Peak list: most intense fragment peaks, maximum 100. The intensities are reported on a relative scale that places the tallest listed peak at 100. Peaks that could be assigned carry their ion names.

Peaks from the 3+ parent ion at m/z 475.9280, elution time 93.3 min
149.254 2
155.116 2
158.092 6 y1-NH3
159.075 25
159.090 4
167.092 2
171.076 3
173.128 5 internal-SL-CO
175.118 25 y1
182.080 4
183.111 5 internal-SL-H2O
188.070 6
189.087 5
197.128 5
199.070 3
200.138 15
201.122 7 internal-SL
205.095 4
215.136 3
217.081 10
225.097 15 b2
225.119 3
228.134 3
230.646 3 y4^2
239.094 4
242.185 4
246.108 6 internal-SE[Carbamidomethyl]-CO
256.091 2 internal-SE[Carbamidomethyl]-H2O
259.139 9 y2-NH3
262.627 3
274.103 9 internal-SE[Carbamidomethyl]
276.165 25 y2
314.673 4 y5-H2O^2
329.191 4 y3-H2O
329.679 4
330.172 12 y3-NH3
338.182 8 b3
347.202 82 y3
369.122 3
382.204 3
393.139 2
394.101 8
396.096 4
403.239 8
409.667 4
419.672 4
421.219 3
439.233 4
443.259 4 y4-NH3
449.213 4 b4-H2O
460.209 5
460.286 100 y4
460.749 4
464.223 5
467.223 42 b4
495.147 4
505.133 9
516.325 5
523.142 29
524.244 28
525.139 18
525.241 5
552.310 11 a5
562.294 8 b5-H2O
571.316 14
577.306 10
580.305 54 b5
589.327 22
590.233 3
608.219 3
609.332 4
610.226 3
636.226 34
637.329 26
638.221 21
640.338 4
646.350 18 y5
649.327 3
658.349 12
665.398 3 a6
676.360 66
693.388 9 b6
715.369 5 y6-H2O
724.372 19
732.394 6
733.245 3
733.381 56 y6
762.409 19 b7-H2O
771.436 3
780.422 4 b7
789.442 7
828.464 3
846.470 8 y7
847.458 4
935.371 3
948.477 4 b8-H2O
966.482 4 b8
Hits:
* HSLEILSE[Carbamidomethyl]LATR - highly likely, 90%
Chemical formula: C61H104N18O21
Monoisotopic mass: 1424.7623 Da
Precursor error: -0.1 ppm
Intensity explained: 52%
Cleavages seen: 10 of 11
Precursor neutral mass: 1424.762 Da

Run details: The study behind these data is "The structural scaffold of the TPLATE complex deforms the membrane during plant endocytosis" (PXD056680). Taxon: Arabidopsis thaliana. Purified TPLATE complex crosslinked with DSSO in solution, reduced, alkylated, Trypsin/LysC digested; nanoLC on 50 cm μPAC C18 column, Orbitrap Fusion Lumos data-dependent acquisition with stepped HCD. Protease for the digest: trypsin.